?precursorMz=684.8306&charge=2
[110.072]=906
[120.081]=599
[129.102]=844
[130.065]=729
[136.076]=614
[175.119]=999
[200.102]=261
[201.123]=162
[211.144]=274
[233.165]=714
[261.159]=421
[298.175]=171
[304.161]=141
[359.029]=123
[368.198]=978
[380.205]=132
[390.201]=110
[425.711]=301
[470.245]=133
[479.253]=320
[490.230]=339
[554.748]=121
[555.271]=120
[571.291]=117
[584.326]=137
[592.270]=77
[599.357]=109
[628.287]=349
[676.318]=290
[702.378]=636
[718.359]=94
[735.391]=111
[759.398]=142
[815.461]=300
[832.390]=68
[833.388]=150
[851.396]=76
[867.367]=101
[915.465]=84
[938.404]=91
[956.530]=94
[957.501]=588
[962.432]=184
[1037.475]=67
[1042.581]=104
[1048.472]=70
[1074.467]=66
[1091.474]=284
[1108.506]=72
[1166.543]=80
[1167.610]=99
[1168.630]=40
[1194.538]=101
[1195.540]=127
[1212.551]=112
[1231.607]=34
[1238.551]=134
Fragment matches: 175.119 is y1, 368.198 is y5++, 233.165 is a2, 120.081 is Imm-F, 261.159 is b2, 628.287 is y9++, 490.230 is y7++, 425.711 is y6++, 676.318 is parent-NH3++, 1091.474 is y8-NH3, 962.432 is y7-NH3, 833.388 is y6-NH3, 304.161 is y2, 1238.551 is y9-NH3, 1195.540 is b9 isotope, 554.748 is y8++, 571.291 is y4-NH3, 735.391 is y5, 390.201 is b3, 1194.538 is b9, 718.359 is y5-NH3, 1166.543 is a9, 1108.506 is y8, 1048.472 is b8-NH3
Best match: IFEEDFQRER
Certainty: 99%
Theoretical neutral mass: 1367.6470 Da; Precursor mass error: -0.2 ppm; Share of listed intensity explained: 47%; Backbone bonds with an ion: 7 of 9; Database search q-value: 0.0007; Protein match: TNFAIP3-interacting protein 1 (Tnip1, Q9WUU8); Position in protein: 481-490; Precursor neutral mass: 1367.647 Da
Looks chimeric with: GAAQNIIPASTGAAK/2 at m/z 685.38, with 200.102 is b3, 702.378 is y8, 815.461 is y9, 1042.581 is y11

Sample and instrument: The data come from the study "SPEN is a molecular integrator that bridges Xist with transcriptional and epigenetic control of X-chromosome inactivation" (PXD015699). Sample species: Mus musculus. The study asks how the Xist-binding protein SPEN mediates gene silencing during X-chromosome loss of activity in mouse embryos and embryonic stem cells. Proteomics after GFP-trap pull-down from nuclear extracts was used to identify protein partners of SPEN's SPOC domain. Sample details: material: nuclear extract; extract: GFP-trap immunoprecipitate. The protein sample was treated with trypsin for digestion. Note that the data were acquired on Q Exactive HF-X with HCD fragmentation.